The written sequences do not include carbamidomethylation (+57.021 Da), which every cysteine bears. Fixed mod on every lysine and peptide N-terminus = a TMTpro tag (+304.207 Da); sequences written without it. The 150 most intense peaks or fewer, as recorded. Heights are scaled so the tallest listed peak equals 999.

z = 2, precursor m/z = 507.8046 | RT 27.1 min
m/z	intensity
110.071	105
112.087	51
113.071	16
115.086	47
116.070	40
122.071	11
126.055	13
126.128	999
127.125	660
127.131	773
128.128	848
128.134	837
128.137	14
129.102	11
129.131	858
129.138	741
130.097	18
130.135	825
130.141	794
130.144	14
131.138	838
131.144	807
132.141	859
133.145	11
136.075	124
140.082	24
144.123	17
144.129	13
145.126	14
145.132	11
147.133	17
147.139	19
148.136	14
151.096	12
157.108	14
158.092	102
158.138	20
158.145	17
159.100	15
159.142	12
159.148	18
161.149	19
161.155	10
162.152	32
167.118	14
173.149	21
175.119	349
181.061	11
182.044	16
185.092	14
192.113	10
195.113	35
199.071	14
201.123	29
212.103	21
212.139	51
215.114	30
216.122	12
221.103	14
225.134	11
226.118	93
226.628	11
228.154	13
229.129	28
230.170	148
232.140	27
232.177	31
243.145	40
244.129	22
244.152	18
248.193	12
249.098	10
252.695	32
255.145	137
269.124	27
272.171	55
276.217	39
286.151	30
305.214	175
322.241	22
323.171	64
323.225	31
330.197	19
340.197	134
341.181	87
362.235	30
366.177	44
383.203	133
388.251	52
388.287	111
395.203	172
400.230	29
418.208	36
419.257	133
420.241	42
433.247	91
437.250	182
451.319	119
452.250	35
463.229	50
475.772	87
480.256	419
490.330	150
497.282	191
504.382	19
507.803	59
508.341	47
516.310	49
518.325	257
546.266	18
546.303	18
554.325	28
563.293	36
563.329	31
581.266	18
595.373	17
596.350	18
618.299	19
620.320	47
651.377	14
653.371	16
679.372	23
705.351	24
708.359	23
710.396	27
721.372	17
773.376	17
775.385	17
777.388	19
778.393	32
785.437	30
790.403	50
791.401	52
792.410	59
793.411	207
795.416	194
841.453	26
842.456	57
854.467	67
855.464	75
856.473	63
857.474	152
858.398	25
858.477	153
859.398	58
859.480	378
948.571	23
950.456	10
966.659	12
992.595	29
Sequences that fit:
* GGVPPQR (prob. 95%)
Modified residues: only the fixed ones
Monoisotopic mass: 1013.5943 Da
Precursor error: +0.4 ppm
Matched intensity: 70%
Bond coverage: 5 of 6
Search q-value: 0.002
Protein: Small ribosomal subunit protein mS40 (Mrps18b, Q99N84)
Residues: 81-87
Protein's organism: Mus musculus
Observed mass: 1013.595 Da
Residues the ladder does not order: P5-Q6
Peak annotations: 126.13 [reporter ion], 132.14 [reporter ion], 129.13 [reporter ion], 128.13 [reporter ion], 131.14 [reporter ion], 128.13 [reporter ion], 130.14 [reporter ion], 131.14 [reporter ion], 130.14 [reporter ion], 127.13 [reporter ion], 129.14 [reporter ion], 127.13 [reporter ion], 480.26 [y4-17], 175.12 [y1], 518.33 [b3], 497.28 [y4], 305.21 [whole tag], 490.33 [a3], 383.20 [y3-17], 419.26 [b2], 158.09 [y1-17], 323.17 [internal PPQ], 507.80 [p(2+)], 112.09 [imm. R-17], 286.15 [y2-17], 362.24 [b1], 400.23 [y3], 596.35 [y5], 653.37 [y6], 157.11 [y1-18], 130.14 [reporter ion], 128.14 [reporter ion], 133.15 [reporter ion]

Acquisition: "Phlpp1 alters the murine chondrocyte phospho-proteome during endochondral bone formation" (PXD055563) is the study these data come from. This sample is of Mus musculus origin. The study asks whether the phosphatases Phlpp1 and Phlpp2 regulate endochondral ossification and how their loss changes chondrocyte signaling. Chondrocytes from wild type, Phlpp1-/-, Phlpp2-/- and Phlpp1/2 double knockout mice were profiled by TMTpro-multiplexed total and phospho-proteomics, alongside transcriptomics. Conditions of this sample: material: chondrocytes; extract: total protein (unenriched); fraction: 09. The protein sample was treated with trypsin for digestion. The spectra were recorded on Orbitrap Fusion Lumos.